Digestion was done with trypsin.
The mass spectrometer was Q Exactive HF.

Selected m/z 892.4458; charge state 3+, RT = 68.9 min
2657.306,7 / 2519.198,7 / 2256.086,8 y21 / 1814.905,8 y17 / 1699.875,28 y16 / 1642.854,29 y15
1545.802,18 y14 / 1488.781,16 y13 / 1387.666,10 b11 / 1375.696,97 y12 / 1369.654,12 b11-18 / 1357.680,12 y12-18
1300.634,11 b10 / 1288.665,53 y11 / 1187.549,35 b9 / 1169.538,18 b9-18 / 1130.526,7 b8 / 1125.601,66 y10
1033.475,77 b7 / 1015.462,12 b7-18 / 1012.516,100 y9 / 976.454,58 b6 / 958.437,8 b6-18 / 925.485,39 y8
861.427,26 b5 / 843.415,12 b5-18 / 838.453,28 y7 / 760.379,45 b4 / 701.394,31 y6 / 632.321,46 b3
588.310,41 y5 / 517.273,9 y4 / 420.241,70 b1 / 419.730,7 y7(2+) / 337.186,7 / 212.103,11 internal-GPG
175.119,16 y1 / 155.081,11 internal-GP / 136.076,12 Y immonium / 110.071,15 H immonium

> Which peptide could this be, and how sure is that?
(tmtpro)-DPDQTDGPGLSYLSSHIANVER (confident, 99%)

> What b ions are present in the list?
b1, b3, b4, b5, b6, b7, b8, b9, b10 and b11.

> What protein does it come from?
Gelsolin (Gsn, Q68FP1), residues 396 to 417; number of other genes with the same peptide: 1.

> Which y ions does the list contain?
y1, y4, y5, y6, y7, y8, y9, y10, y11, y12, y13, y14, y15, y16, y17 and y21.